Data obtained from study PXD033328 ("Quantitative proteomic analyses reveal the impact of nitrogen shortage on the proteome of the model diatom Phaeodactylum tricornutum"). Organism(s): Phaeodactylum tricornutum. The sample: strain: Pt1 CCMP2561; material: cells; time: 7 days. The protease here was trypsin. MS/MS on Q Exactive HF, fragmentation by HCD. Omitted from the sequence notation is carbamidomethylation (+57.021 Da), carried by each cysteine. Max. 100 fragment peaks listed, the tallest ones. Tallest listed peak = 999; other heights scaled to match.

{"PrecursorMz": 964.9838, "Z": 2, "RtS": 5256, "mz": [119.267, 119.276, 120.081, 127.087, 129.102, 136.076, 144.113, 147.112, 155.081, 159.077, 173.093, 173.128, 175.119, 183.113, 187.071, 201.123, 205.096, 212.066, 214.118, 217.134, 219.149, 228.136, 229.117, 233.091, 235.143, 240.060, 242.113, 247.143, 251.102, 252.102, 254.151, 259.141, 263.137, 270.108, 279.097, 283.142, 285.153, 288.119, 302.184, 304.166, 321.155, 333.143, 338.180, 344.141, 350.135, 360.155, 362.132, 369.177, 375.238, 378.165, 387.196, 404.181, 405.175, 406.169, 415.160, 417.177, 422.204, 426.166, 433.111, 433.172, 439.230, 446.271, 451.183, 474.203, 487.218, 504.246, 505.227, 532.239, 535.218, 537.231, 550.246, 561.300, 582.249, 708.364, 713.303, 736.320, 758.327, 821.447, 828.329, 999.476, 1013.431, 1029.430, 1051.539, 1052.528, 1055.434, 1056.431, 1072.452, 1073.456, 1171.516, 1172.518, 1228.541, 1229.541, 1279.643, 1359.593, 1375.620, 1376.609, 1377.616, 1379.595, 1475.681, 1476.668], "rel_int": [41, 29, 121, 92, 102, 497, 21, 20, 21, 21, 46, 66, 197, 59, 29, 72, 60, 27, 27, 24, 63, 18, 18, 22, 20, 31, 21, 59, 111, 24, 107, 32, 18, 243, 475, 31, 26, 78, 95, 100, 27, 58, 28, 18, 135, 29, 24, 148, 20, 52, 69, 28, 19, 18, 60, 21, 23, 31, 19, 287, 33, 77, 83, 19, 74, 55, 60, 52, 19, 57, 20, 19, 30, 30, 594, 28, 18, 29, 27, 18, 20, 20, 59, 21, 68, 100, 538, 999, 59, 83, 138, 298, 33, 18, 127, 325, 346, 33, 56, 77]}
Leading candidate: K[Carbamyl]SYDLDITEIFDGNKK - about even
Observed mass: 1927.953 Da
Annotated peaks: 120.08 -> Imm-F, 129.10 -> y_1-H2O, 136.08 -> Imm-Y, 144.11 -> a_1, 147.11 -> y_1, 242.11 -> b_2-NH3, 259.14 -> b_2, 405.18 -> b_3-NH3, 422.20 -> b_3, 446.27 -> y_4, 537.23 -> b_4, 561.30 -> y_5, 708.36 -> y_6, 821.45 -> y_7, 1051.54 -> y_9, 1279.64 -> y_11